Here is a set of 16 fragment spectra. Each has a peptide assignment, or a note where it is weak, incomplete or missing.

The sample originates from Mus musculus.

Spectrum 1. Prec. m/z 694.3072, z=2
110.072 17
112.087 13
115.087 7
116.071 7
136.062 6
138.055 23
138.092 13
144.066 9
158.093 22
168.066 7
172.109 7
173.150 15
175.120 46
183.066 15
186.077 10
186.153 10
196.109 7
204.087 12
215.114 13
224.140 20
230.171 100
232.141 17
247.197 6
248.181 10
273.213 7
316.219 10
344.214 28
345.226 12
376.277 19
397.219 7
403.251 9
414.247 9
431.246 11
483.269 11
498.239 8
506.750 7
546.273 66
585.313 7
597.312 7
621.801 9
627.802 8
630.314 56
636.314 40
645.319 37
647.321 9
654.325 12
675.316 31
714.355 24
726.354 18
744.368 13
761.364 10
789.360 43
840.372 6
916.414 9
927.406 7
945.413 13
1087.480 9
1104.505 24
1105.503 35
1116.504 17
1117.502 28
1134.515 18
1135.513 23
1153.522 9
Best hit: (tmt)-NSDENSS(ph)IGR 95%
Modified residues: a TMT 6/10/11-plex tag on the N-terminus and phosphorylation on S7; Explained intensity: 45%; Taxon: Mus musculus
Marked peaks: 175.12 (y1) | 232.14 (y2) | 345.23 (y3) | 344.21 (b1) | 431.25 (b2) | 546.27 (b3) | 675.32 (b4) | 789.36 (b5) | 158.09 (y1-NH3) | 215.11 (y2-NH3) | 414.25 (y4-H3PO4) | 744.37 (y7-H3PO4) | 945.41 (b7-H3PO4) | 316.22 (a1) | 403.25 (a2) | 647.32 (a4) | 761.36 (a5) | 645.32 (p-H3PO4++) | 112.09 (imm R-NH3) | 230.17 (whole tag)

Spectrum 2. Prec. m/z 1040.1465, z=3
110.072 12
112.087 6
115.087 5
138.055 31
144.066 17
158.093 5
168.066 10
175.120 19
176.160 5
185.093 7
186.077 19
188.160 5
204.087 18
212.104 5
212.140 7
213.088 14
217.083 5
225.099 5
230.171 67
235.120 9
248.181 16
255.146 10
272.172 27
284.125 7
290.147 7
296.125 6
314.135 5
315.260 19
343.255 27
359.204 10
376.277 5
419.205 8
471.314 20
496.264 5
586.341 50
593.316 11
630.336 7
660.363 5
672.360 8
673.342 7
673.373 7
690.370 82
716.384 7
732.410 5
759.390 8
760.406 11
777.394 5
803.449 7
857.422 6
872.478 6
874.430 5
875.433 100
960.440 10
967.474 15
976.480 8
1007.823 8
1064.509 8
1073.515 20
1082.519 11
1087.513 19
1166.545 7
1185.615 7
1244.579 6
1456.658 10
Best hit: (tmt)-LQDSSDPDTGSEEEVSSRLS(ph)PPHSPR 80%; or (tmt)-LQDSSDPDTGS(ph)EEEVSSRLSPPHSPR 10%
The site of the modification is ambiguous.
Taxon: Mus musculus
Marked peaks for the first candidate: 175.12 (y1) | 272.17 (y2) | 359.20 (y3) | 496.26 (y4) | 593.32 (y5) | 690.37 (y6) | 343.26 (b1) | 471.31 (b2) | 586.34 (b3) | 673.37 (b4) | 760.41 (b5) | 875.43 (b6) | 1087.51 (b8) | 158.09 (y1-NH3) | 255.15 (y2-NH3) | 672.36 (y6-H2O) | 673.34 (y6-NH3) | 759.39 (y7-H3PO4) | 872.48 (y8-H3PO4) | 967.47 (y18-H3PO4++) | 1073.52 (y20-H3PO4++) | 857.42 (b6-H2O) | 315.26 (a1) | 732.41 (a5) | 185.09 (int SP) | 213.09 (int DP) | 217.08 (int DT) | 225.10 (int HS) | 235.12 (int PH) | 296.13 (int PDT-H2O) | 314.14 (int PDT) | 419.21 (int PPHS) | 110.07 (imm H) | 112.09 (imm R-NH3) | 230.17 (whole tag)

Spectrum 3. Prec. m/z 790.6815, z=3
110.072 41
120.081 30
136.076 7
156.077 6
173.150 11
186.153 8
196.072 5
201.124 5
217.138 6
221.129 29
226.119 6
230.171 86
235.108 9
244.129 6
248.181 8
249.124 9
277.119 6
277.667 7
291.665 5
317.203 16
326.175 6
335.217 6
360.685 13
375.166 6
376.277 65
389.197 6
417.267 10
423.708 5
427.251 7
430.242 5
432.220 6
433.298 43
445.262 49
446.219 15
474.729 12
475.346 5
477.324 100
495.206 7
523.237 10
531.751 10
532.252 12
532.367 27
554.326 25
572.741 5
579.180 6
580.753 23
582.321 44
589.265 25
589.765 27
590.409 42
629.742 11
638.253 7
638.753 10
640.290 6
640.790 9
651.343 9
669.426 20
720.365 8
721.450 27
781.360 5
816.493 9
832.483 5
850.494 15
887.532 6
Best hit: none found

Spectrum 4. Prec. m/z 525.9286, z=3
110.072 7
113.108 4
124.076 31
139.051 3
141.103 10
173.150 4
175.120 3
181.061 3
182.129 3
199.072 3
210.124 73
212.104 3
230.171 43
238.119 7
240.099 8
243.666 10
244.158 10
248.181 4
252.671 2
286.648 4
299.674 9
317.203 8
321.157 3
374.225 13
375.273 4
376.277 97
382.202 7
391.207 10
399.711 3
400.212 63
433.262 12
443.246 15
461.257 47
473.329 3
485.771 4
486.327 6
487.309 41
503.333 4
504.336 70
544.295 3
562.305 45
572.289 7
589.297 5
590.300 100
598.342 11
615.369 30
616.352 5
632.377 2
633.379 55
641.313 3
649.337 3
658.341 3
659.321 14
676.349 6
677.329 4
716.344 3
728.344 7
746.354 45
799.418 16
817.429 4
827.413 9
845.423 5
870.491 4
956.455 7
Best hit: (tmt)-SGSESS(ph)VEQK(tmt) 85%; or (tmt)-SGSES(ph)SVEQK(tmt) 15%
The site of the modification is ambiguous.
Modified residues: a TMT 6/10/11-plex tag on the N-terminus, phosphorylation on S6 and a TMT 6/10/11-plex tag on K10; Explained intensity: 65%; Taxon: Mus musculus
Marked peaks for the first candidate: 376.28 (y1) | 504.34 (y2) | 252.67 (y2++) | 633.38 (y3) | 317.20 (b1) | 374.23 (b2) | 461.26 (b3) | 590.30 (b4) | 677.33 (b5) | 486.33 (y2-H2O) | 487.31 (y2-NH3) | 244.16 (y2-NH3++) | 615.37 (y3-H2O) | 616.35 (y3-NH3) | 443.25 (b3-H2O) | 572.29 (b4-H2O) | 659.32 (b5-H2O) | 746.35 (b6-H3PO4) | 845.42 (b7-H3PO4) | 433.26 (a3) | 562.31 (a4) | 649.34 (a5) | 230.17 (whole tag)

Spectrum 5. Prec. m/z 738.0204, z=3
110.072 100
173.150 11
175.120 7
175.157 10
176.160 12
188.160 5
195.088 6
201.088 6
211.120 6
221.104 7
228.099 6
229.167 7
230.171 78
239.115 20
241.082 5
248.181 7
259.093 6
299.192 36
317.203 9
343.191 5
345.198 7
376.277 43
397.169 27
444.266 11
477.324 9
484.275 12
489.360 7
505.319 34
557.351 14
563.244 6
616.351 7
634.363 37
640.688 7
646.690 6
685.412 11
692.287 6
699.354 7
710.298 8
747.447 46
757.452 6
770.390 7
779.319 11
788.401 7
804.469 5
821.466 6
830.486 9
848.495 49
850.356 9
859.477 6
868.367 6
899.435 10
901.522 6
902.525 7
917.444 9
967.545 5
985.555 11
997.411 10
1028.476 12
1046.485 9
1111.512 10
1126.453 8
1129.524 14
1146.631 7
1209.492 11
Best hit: (tmt)-S(ph)PSESAEETHTLEEK(tmt) 99%
Modified residues: a TMT 6/10/11-plex tag on the N-terminus, phosphorylation on S1 and a TMT 6/10/11-plex tag on K15; Explained intensity: 70%; Taxon: Mus musculus
Marked peaks: 376.28 (y1) | 505.32 (y2) | 634.36 (y3) | 747.45 (y4) | 848.50 (y5) | 985.56 (y6) | 397.17 (b1) | 710.30 (b4) | 868.37 (b6) | 997.41 (b7) | 1126.45 (b8) | 616.35 (y3-H2O) | 830.49 (y5-H2O) | 967.55 (y6-H2O) | 484.28 (y6-H2O++) | 563.24 (b3-H2O) | 692.29 (b4-H2O) | 699.35 (b5-H3PO4) | 779.32 (b5-H2O) | 770.39 (b6-H3PO4) | 850.36 (b6-H2O) | 899.44 (b7-H3PO4) | 1028.48 (b8-H3PO4) | 1129.52 (b9-H3PO4) | 1209.49 (b9-H2O) | 201.09 (int AE) | 211.12 (int TH-CO) | 221.10 (int TH-H2O) | 239.12 (int TH) | 241.08 (int EE-H2O) | 259.09 (int EE) | 110.07 (imm H) | 230.17 (whole tag)

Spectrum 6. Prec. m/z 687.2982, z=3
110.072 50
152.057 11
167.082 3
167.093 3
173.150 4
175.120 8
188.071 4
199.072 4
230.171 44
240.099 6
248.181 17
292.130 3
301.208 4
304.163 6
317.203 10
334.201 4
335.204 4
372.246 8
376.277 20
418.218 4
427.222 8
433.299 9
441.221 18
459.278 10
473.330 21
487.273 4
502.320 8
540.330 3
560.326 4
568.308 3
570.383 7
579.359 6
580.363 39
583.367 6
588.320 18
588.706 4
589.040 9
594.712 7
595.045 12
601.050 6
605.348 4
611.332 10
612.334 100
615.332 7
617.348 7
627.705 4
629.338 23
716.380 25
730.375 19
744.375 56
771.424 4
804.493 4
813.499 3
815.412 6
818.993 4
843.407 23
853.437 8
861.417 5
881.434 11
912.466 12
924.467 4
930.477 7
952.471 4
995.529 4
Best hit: (tmt)-SPSGGEHAPS(ph)EDS(ph)GK(tmt) 99%
Modified residues: a TMT 6/10/11-plex tag on the N-terminus, phosphorylation on S10, phosphorylation on S13 and a TMT 6/10/11-plex tag on K15; Explained intensity: 36%; Taxon: Mus musculus
Marked peaks: 376.28 (y1) | 433.30 (y2) | 317.20 (b1) | 615.33 (b5) | 744.38 (b6) | 881.43 (b7) | 441.22 (b7++) | 952.47 (b8) | 502.32 (y3-H3PO4) | 617.35 (y4-H3PO4) | 716.38 (a6) | 853.44 (a7) | 924.47 (a8) | 110.07 (imm H) | 230.17 (whole tag)

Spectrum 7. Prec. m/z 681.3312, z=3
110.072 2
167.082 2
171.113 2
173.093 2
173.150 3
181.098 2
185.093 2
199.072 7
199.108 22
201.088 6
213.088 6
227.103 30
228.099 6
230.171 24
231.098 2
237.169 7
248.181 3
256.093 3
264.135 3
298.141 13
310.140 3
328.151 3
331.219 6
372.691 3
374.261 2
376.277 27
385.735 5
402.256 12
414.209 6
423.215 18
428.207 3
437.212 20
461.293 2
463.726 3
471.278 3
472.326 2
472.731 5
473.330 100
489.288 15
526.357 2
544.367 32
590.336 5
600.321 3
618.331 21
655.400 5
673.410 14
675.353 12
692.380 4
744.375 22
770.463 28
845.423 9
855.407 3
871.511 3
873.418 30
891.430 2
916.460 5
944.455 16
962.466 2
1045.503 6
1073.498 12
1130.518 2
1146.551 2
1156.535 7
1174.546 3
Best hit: (tmt)-TASEGS(ph)EAETPEAPK(tmt) 99%
Modified residues: a TMT 6/10/11-plex tag on the N-terminus, phosphorylation on S6 and a TMT 6/10/11-plex tag on K15; Explained intensity: 79%; Taxon: Mus musculus
Marked peaks: 376.28 (y1) | 473.33 (y2) | 237.17 (y2++) | 544.37 (y3) | 673.41 (y4) | 770.46 (y5) | 385.74 (y5++) | 871.51 (y6) | 331.22 (b1) | 402.26 (b2) | 489.29 (b3) | 618.33 (b4) | 675.35 (b5) | 526.36 (y3-H2O) | 655.40 (y4-H2O) | 471.28 (b3-H2O) | 600.32 (b4-H2O) | 744.38 (b6-H3PO4) | 873.42 (b7-H3PO4) | 944.46 (b8-H3PO4) | 1073.50 (b9-H3PO4) | 1174.55 (b10-H3PO4) | 374.26 (a2) | 461.29 (a3) | 590.34 (a4) | 171.11 (int TP-CO) | 173.09 (int EA-CO) | 181.10 (int TP-H2O) | 199.11 (int TP) | 201.09 (int EA) | 213.09 (int ET-H2O) | 227.10 (int PE) | 231.10 (int ET) | 298.14 (int PEA) | 310.14 (int ETP-H2O) | 328.15 (int ETP) | 230.17 (whole tag)

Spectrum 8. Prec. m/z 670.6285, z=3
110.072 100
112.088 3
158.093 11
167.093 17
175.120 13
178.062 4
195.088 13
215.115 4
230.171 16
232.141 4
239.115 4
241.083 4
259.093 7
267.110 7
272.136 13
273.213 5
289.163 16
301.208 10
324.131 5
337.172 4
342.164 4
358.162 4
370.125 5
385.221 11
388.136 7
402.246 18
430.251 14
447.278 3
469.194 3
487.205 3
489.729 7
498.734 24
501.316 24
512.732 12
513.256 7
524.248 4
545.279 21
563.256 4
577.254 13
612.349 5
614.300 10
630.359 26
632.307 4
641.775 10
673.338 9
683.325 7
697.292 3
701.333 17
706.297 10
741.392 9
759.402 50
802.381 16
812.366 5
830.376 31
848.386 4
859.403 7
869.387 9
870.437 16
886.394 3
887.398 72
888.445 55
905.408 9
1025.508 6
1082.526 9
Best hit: (tmt)-AEDSS(ph)EGHEEEVLGGR 80%; or (tmt)-AEDS(ph)SEGHEEEVLGGR 20%
The site of the modification is ambiguous.
Taxon: Mus musculus
Marked peaks for the first candidate: 175.12 (y1) | 232.14 (y2) | 289.16 (y3) | 402.25 (y4) | 501.32 (y5) | 630.36 (y6) | 759.40 (y7) | 888.45 (y8) | 1025.51 (y9) | 513.26 (y9++) | 1082.53 (y10) | 301.21 (b1) | 430.25 (b2) | 545.28 (b3) | 632.31 (b4) | 158.09 (y1-NH3) | 215.12 (y2-NH3) | 272.14 (y3-NH3) | 385.22 (y4-NH3) | 612.35 (y6-H2O) | 741.39 (y7-H2O) | 870.44 (y8-H2O) | 614.30 (b4-H2O) | 701.33 (b5-H3PO4) | 830.38 (b6-H3PO4) | 887.40 (b7-H3PO4) | 512.73 (b8-H3PO4++) | 577.25 (b9-H3PO4++) | 641.78 (b10-H3PO4++) | 706.30 (b11-H3PO4++) | 812.37 (b13-H3PO4++) | 869.39 (b15-H3PO4++) | 273.21 (a1) | 167.09 (int GH-CO) | 195.09 (int GH) | 239.12 (int HE-CO) | 241.08 (int EE-H2O) | 259.09 (int EE) | 267.11 (int HE) | 324.13 (int EGH) | 358.16 (int EEV) | 370.13 (int EEE-H2O) | 388.14 (int EEE) | 487.21 (int EEEV) | 110.07 (imm H) | 112.09 (imm R-NH3) | 230.17 (whole tag)

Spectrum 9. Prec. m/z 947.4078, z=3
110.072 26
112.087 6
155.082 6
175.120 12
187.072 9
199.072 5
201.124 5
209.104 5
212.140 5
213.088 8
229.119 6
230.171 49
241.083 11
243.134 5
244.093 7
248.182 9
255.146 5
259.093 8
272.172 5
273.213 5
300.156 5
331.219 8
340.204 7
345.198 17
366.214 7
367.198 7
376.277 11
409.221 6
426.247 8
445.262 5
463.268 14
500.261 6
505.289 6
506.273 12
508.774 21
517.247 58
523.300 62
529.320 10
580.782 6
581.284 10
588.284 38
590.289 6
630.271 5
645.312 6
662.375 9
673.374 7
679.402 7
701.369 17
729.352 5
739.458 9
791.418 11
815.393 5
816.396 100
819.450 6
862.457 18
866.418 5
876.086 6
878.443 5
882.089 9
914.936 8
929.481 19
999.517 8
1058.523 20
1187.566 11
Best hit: (tmt)-DGDALDLEES(ph)SS(ph)SEHAERPPGPR 15%; or (tmt)-DGDALDLEESS(ph)S(ph)SEHAERPPGPR 15%; or (tmt)-DGDALDLEES(ph)S(ph)SSEHAERPPGPR 15%; or (tmt)-DGDALDLEESSS(ph)S(ph)EHAERPPGPR 15%; or none of these 40%
The site of the modification is ambiguous.
Marked peaks for the first candidate: 175.12 (y1) | 272.17 (y2) | 426.25 (y4) | 523.30 (y5) | 679.40 (y6) | 340.20 (y6++) | 508.77 (y9++) | 345.20 (b1) | 517.25 (b3) | 588.28 (b4) | 701.37 (b5) | 816.40 (b6) | 929.48 (b7) | 1058.52 (b8) | 1187.57 (b9) | 255.15 (y2-NH3) | 409.22 (y4-NH3) | 506.27 (y5-NH3) | 662.38 (y6-NH3) | 791.42 (y7-NH3) | 862.46 (y8-NH3) | 999.52 (y9-NH3) | 500.26 (y9-NH3++) | 673.37 (a5) | 155.08 (int PG) | 187.07 (int DA) | 201.12 (int LD-CO) | 209.10 (int HA) | 229.12 (int LD) | 241.08 (int EE-H2O) | 243.13 (int LE) | 244.09 (int GDA) | 259.09 (int EE) | 300.16 (int DAL) | 110.07 (imm H) | 112.09 (imm R-NH3) | 230.17 (whole tag)

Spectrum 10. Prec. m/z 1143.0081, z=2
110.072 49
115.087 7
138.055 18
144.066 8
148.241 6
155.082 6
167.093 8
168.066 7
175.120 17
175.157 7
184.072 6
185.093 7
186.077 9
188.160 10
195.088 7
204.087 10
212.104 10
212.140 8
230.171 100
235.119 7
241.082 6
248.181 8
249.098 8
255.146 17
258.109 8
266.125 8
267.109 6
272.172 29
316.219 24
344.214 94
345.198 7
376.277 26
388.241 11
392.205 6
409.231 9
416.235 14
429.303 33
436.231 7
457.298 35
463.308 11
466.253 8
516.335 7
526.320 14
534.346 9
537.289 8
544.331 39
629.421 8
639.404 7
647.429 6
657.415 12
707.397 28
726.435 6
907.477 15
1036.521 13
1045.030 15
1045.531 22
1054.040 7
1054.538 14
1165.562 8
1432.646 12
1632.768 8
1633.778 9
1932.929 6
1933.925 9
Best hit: (tmt)-NISLS(ph)S(ph)EEEAEGLAGHPR 98%
Modified residues: a TMT 6/10/11-plex tag on the N-terminus, phosphorylation on S5 and phosphorylation on S6; Explained intensity: 65%; Taxon: Mus musculus
Marked peaks: 175.12 (y1) | 272.17 (y2) | 409.23 (y3) | 466.25 (y4) | 537.29 (y5) | 707.40 (y7) | 907.48 (y9) | 1036.52 (y10) | 1165.56 (y11) | 344.21 (b1) | 457.30 (b2) | 544.33 (b3) | 657.42 (b4) | 255.15 (y2-NH3) | 392.21 (y3-NH3) | 526.32 (b3-H2O) | 639.40 (b4-H2O) | 726.44 (b5-H3PO4) | 316.22 (a1) | 429.30 (a2) | 516.34 (a3) | 629.42 (a4) | 167.09 (int GH-CO) | 195.09 (int GH) | 235.12 (int HP) | 258.11 (int AEG) | 266.13 (int AGH) | 110.07 (imm H) | 230.17 (whole tag)

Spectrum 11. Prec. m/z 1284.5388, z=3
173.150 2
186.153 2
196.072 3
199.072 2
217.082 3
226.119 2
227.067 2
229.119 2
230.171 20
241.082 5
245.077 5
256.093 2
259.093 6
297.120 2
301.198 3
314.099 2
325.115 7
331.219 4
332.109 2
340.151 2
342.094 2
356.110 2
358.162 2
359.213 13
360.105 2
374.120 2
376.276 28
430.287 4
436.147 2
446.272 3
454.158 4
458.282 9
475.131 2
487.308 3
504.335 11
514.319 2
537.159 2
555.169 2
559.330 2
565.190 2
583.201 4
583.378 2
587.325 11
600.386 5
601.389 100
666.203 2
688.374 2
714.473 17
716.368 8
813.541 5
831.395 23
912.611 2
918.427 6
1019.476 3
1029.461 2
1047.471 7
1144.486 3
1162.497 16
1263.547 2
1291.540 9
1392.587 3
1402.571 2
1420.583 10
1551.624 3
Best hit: (tmt)-EVEEDSEDEEMSEDEDDS(ph)SGEEEVVIPQK(tmt) 35%; or (tmt)-EVEEDSEDEEMSEDEDDSS(ph)GEEEVVIPQK(tmt) 35%; or (tmt)-EVEEDSEDEEMS(ph)EDEDDSSGEEEVVIPQK(tmt) 30%
The site of the modification is ambiguous.
Taxon: Mus musculus
Marked peaks for the first candidate: 376.28 (y1) | 504.34 (y2) | 601.39 (y3) | 301.20 (y3++) | 714.47 (y4) | 813.54 (y5) | 912.61 (y6) | 359.21 (b1) | 458.28 (b2) | 587.33 (b3) | 716.37 (b4) | 831.40 (b5) | 918.43 (b6) | 1047.47 (b7) | 1162.50 (b8) | 1291.54 (b9) | 1420.58 (b10) | 1551.62 (b11) | 487.31 (y2-NH3) | 583.38 (y3-H2O) | 1029.46 (b7-H2O) | 1144.49 (b8-H2O) | 1402.57 (b10-H2O) | 331.22 (a1) | 430.29 (a2) | 559.33 (a3) | 688.37 (a4) | 1019.48 (a7) | 1263.55 (a9) | 1392.59 (a10) | 199.07 (int SE-H2O) | 217.08 (int SE) | 226.12 (int PQ) | 227.07 (int ED-H2O) | 229.12 (int VE) | 241.08 (int EE-H2O) | 245.08 (int ED) | 259.09 (int EE) | 314.10 (int EDS-H2O) | 332.11 (int EDS) | 340.15 (int VEE-H2O) | 342.09 (int DED-H2O) | 356.11 (int EED-H2O) | 358.16 (int VEE) | 360.11 (int DED) | 374.12 (int EED) | 475.13 (int DEDD) | 230.17 (whole tag)

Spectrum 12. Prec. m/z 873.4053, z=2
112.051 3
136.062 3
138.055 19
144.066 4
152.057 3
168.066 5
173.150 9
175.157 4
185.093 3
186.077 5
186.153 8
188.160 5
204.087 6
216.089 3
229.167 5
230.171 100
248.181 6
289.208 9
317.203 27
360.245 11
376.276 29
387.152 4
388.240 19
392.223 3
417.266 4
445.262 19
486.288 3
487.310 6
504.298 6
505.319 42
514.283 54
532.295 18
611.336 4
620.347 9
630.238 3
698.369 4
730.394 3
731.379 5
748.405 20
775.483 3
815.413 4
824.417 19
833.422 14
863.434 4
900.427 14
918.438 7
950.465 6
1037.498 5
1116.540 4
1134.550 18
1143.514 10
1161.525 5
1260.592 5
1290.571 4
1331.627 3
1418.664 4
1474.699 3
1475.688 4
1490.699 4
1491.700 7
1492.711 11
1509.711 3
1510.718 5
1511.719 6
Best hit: (tmt)-SAGS(ph)PSSDQDEK(tmt) 98%
Modified residues: a TMT 6/10/11-plex tag on the N-terminus, phosphorylation on S4 and a TMT 6/10/11-plex tag on K12; Explained intensity: 70%; Taxon: Mus musculus
Marked peaks: 376.28 (y1) | 505.32 (y2) | 620.35 (y3) | 748.41 (y4) | 863.43 (y5) | 950.47 (y6) | 1037.50 (y7) | 1134.55 (y8) | 317.20 (b1) | 388.24 (b2) | 445.26 (b3) | 487.31 (y2-H2O) | 730.39 (y4-H2O) | 731.38 (y4-NH3) | 1116.54 (y8-H2O) | 1260.59 (y10-H3PO4) | 1331.63 (y11-H3PO4) | 514.28 (b4-H3PO4) | 611.34 (b5-H3PO4) | 698.37 (b6-H3PO4) | 900.43 (b8-H3PO4) | 1143.51 (b10-H3PO4) | 289.21 (a1) | 360.25 (a2) | 417.27 (a3) | 824.42 (p-H3PO4++) | 185.09 (int PS) | 387.15 (int PSSD) | 630.24 (int PSSDQD) | 230.17 (whole tag)

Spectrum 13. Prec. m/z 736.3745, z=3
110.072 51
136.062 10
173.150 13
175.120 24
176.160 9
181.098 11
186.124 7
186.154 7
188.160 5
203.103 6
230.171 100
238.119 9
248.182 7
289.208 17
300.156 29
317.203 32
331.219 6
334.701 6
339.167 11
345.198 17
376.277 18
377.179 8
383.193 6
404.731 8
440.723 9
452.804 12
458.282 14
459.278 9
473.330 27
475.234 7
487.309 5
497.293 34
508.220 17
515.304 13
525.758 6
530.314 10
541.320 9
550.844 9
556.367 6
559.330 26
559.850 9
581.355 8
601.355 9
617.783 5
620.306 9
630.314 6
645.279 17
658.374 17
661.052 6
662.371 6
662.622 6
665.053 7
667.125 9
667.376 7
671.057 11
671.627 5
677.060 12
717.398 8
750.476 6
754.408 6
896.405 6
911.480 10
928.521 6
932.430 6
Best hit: (tmt)-TQAAGPSS(ph)PPRPPT(ph)PK(tmt) 80%; or (tmt)-TQAAGPS(ph)SPPRPPT(ph)PK(tmt) 15%
The site of the modification is ambiguous.
Taxon: Mus musculus
Marked peaks for the first candidate: 376.28 (y1) | 473.33 (y2) | 331.22 (b1) | 459.28 (b2) | 530.31 (b3) | 601.36 (b4) | 658.37 (b5) | 556.37 (y3-H3PO4) | 750.48 (y5-H3PO4) | 550.84 (y8-H3PO4++) | 911.48 (b8-H3PO4) | 230.17 (whole tag)

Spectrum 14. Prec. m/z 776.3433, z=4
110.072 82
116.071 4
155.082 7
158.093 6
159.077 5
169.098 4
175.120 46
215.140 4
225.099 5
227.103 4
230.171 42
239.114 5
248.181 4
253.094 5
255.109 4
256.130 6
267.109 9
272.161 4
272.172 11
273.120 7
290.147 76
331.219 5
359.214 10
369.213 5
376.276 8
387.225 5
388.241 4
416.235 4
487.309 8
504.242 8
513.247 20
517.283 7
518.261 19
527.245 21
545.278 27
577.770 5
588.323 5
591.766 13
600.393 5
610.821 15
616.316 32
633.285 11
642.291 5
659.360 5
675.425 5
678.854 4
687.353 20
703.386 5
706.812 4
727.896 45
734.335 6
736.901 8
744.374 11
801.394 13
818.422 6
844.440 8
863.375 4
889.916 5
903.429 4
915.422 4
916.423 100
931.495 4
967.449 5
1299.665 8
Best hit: (tmt)-EGEAAGGDHETES(ph)TSDK(tmt)ETDIDDR 40%; or (tmt)-EGEAAGGDHETESTS(ph)DK(tmt)ETDIDDR 35%; or (tmt)-EGEAAGGDHETEST(ph)SDK(tmt)ETDIDDR 20%
The site of the modification is ambiguous.
Taxon: Mus musculus
Marked peaks for the first candidate: 175.12 (y1) | 290.15 (y2) | 518.26 (y4) | 633.29 (y5) | 734.34 (y6) | 863.38 (y7) | 610.82 (y8++) | 359.21 (b1) | 416.24 (b2) | 545.28 (b3) | 616.32 (b4) | 687.35 (b5) | 744.37 (b6) | 801.39 (b7) | 916.42 (b8) | 527.25 (b9++) | 591.77 (b10++) | 642.29 (b11++) | 706.81 (b12++) | 158.09 (y1-NH3) | 273.12 (y2-NH3) | 331.22 (a1) | 388.24 (a2) | 517.28 (a3) | 588.32 (a4) | 659.36 (a5) | 225.10 (int DH-CO) | 239.11 (int HE-CO) | 253.09 (int DH) | 267.11 (int HE) | 487.31 (int K(tmt)E) | 703.39 (int DK(tmt)ET) | 110.07 (imm H) | 230.17 (whole tag)

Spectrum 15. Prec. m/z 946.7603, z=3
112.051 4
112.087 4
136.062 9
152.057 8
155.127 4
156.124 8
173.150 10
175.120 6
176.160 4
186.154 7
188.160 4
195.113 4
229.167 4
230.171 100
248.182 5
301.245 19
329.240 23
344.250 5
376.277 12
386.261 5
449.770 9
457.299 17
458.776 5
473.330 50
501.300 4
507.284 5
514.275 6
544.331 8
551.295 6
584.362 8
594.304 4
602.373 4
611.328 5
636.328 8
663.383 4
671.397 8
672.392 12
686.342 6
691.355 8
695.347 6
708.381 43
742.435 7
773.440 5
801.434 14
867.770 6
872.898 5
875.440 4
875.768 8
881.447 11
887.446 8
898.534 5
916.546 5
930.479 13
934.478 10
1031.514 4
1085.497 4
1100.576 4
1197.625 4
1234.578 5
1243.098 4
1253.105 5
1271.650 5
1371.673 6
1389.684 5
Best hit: (tmt)-VQSQEETRS(ph)DEEDRAS(ph)EPK(tmt) 90%; or (tmt)-VQSQEET(ph)RSDEEDRAS(ph)EPK(tmt) 10%
The site of the modification is ambiguous.
Modified residues: a TMT 6/10/11-plex tag on the N-terminus, phosphorylation on S9, phosphorylation on S16 and a TMT 6/10/11-plex tag on K19; Explained intensity: 57%; Taxon: Mus musculus
Marked peaks for the first candidate: 376.28 (y1) | 473.33 (y2) | 602.37 (y3) | 329.24 (b1) | 457.30 (b2) | 544.33 (b3) | 672.39 (b4) | 801.43 (b5) | 930.48 (b6) | 1031.51 (b7) | 584.36 (y3-H2O) | 671.40 (y4-H3PO4) | 742.44 (y5-H3PO4) | 898.53 (y6-H3PO4) | 449.77 (y6-H3PO4++) | 507.28 (y7-H3PO4++) | 1271.65 (y9-H3PO4) | 636.33 (y9-H3PO4++) | 1371.67 (b10-H3PO4) | 686.34 (b10-H3PO4++) | 872.90 (b13-H3PO4++) | 301.25 (a1) | 773.44 (a5) | 112.09 (imm R-NH3) | 230.17 (whole tag)

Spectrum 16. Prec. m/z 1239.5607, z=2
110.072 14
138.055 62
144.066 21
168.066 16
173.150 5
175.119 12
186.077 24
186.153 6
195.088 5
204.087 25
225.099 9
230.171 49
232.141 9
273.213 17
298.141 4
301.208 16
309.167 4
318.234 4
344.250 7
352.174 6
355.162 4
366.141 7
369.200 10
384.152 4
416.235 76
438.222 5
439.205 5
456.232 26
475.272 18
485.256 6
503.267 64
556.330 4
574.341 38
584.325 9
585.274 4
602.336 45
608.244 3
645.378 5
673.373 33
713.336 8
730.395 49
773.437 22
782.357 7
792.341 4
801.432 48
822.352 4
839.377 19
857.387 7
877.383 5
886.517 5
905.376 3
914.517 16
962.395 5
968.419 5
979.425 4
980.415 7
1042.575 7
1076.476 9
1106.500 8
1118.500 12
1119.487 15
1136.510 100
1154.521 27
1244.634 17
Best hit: (tmt)-ADSVAGAIQSDPAEGS(ph)QESHGR 85%; or (tmt)-ADSVAGAIQS(ph)DPAEGSQESHGR 10%
The site of the modification is ambiguous.
Modified residues: a TMT 6/10/11-plex tag on the N-terminus and phosphorylation on S16; Explained intensity: 71%; Taxon: Mus musculus
Marked peaks for the first candidate: 175.12 (y1) | 232.14 (y2) | 369.20 (y3) | 456.23 (y4) | 585.27 (y5) | 713.34 (y6) | 301.21 (b1) | 416.24 (b2) | 503.27 (b3) | 602.34 (b4) | 673.37 (b5) | 730.40 (b6) | 801.43 (b7) | 914.52 (b8) | 1042.58 (b9) | 1244.63 (b11) | 352.17 (y3-NH3) | 438.22 (y4-H2O) | 439.21 (y4-NH3) | 782.36 (y7-H3PO4) | 968.42 (y9-H3PO4) | 1136.51 (y11-H3PO4) | 979.43 (y19-H2O++) | 485.26 (b3-H2O) | 584.33 (b4-H2O) | 273.21 (a1) | 475.27 (a3) | 574.34 (a4) | 645.38 (a5) | 773.44 (a7) | 886.52 (a8) | 195.09 (int HG) | 225.10 (int SH) | 298.14 (int PAE) | 355.16 (int PAEG) | 110.07 (imm H) | 230.17 (whole tag)